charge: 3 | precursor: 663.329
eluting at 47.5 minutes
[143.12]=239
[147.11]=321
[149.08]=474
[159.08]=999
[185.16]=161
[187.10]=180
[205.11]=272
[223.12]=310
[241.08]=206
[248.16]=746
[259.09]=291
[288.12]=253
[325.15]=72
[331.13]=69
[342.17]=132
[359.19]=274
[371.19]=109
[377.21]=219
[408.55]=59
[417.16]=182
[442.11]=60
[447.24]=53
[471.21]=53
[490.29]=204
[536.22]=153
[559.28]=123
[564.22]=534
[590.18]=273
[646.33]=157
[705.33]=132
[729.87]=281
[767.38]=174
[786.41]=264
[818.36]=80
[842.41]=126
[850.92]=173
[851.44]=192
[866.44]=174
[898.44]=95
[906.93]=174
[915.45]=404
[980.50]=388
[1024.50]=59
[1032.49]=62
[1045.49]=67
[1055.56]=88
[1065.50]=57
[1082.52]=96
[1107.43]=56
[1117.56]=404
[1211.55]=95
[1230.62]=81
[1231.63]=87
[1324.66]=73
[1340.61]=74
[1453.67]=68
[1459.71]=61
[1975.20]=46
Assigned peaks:
- 159.08: b2
- 248.16: y2
- 915.45: y15++
- 1117.56: y9
- 980.50: y8
- 147.11: y1
- 259.09: EE internal
- 729.87: y12++
- 359.19: y3-H2O
- 786.41: y13++
- 288.12: b3
- 377.21: y3
- 241.08: EE-H2O internal
- 490.29: y4
- 417.16: b4
- 906.93: y15-NH3++
- 842.41: y14-NH3++
Best hit: SAEEINNLHNVNYLETK
Probability correct: 99%
Alternative assignments: none found
PTMs: none; Chemical formula: C85H134N24O31; Theoretical neutral mass: 1986.9647 Da; Cleavages seen: 10 of 16; Stretches of unproven order: S1-A2, N6-L8, N10-Y13

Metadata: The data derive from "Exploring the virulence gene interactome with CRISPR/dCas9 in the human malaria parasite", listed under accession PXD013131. Origin (species): Plasmodium falciparum 3D7. Experimental condition: strain: 3D7. Digest: trypsin. For these measurements the instrument was Q Exactive HF-X and fragmentation was done by HCD.